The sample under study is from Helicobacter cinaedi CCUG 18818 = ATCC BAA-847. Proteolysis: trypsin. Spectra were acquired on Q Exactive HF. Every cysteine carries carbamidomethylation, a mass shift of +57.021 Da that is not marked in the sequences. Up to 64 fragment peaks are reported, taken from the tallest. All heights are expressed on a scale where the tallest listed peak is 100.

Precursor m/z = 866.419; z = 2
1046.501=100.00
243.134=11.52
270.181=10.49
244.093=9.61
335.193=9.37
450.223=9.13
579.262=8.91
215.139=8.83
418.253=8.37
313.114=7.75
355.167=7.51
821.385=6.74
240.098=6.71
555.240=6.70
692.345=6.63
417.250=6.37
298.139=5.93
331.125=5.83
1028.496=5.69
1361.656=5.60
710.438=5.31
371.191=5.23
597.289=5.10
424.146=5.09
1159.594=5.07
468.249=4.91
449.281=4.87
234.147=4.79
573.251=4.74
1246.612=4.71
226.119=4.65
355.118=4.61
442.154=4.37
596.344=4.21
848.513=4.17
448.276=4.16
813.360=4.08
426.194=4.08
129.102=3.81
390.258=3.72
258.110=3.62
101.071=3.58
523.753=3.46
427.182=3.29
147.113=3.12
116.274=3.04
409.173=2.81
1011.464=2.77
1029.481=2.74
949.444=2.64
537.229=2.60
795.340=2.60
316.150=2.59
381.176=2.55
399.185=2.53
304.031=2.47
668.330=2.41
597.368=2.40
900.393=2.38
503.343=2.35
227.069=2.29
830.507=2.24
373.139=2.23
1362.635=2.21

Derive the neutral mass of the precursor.
1730.823 Da, i.e. (m/z − 1.00728) × 2.

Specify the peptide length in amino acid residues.
Residue count: 15.

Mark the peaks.
y1 +K = 147.113, y2 +S = 234.147, y4 +SE = 450.223, y5 +E = 579.262, y6 +L = 692.345, y7 +E = 821.385, y8 +Q = 949.444, y9 +P = 1046.501, y9++ = 523.753, y10 +I = 1159.594, y11 +S = 1246.612, y12 +D = 1361.656, b2 +IE = 243.134, b3 +Q = 371.191, b5 +DS = 573.251, y1-H2O = 129.102, y9-H2O = 1028.496, y9-NH3 = 1029.481, b5-H2O = 555.240, b6-H2O = 668.330, a2 = 215.139, internal PQ = 226.119, internal EQ-H2O = 240.098, internal QD = 244.093, internal EQ = 258.110, internal DSI-H2O = 298.139, internal QDS-H2O = 313.114, internal DSI = 316.150, internal QDS = 331.125, internal PQELE = 597.289, immonium Q = 101.071

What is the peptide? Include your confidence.
IEQDSIPQELESESK
ID confidence: 99%

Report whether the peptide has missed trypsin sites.
None.

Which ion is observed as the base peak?
m/z 1046.501 represents y9, namely the last 9 residues (PQELESESK), charge 1+.

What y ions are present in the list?
y1, y2, y4, y5, y6, y7, y8, y9, y10, y11 and y12.